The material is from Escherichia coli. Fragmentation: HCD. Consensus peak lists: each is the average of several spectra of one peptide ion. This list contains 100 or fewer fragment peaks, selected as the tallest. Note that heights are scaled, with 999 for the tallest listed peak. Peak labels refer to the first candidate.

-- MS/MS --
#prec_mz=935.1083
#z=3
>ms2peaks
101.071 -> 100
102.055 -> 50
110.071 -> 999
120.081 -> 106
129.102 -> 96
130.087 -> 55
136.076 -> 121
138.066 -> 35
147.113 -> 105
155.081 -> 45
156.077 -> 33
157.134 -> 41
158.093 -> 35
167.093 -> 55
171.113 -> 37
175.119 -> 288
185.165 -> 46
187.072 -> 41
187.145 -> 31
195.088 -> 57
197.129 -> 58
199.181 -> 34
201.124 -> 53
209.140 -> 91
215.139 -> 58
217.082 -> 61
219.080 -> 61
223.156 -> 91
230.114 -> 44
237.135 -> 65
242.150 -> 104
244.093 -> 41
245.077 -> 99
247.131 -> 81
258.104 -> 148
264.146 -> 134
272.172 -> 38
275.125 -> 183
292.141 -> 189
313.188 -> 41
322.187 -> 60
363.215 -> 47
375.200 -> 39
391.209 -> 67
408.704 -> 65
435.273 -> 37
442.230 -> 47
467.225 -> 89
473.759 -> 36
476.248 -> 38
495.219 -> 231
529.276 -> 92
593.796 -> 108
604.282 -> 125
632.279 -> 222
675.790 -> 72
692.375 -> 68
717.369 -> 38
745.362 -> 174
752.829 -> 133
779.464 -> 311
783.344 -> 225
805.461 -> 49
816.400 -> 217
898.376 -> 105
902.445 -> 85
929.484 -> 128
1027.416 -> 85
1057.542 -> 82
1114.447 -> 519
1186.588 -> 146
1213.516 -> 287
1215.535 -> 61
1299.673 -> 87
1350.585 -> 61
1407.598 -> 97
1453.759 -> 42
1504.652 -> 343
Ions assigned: y1 = 175.119; y3 = 375.200; y4 = 476.248; y6 = 783.344; y7 = 898.376; y8 = 1027.416; y9 = 1114.447; y10 = 1213.516; y11 = 1350.585; y11(2+) = 675.790; y12 = 1407.598; y13 = 1504.652; y13(2+) = 752.829; b2 = 245.077; b4 = 495.219; b5 = 632.279; b6 = 745.362; b7 = 816.400; b7(2+) = 408.704; b8 = 929.484; b9 = 1057.542; b9(2+) = 529.276; b10 = 1186.588; b10(2+) = 593.796; b11 = 1299.673; y1-NH3 = 158.093; y4-NH3(2+) = 230.114; a2 = 217.082; a4 = 467.225; a5 = 604.282; a6 = 717.369; PG internal = 155.081; GH-CO internal = 167.093; GH internal = 195.088; HV-CO internal = 209.140; HV internal = 237.135; LQ internal = 242.150; HH-CO internal = 247.131; QE internal = 258.104; HH internal = 275.125; PGH internal = 292.141; ALQ internal = 313.188; HLA internal = 322.187; PGHV internal = 391.209; HLAL internal = 435.273; ALQE internal = 442.230; imm. Q = 101.071; imm. E = 102.055; imm. H = 110.071; imm. F = 120.081
Candidates, best first:
#1 DELHHLALQELPGHVSEDC[+57.0215]FTAER | very high, 99%
Formula: C120H183N35O41S; Matched intensity: 78%; Protein match: Bifunctional glutamine synthetase adenylyltransferase/adenylyl-removing enzyme (glnE, P30870); Location: 909-932; Species: Escherichia coli; Order taken from the database: D1-E2, L3-H4, C19-F20, A22-E23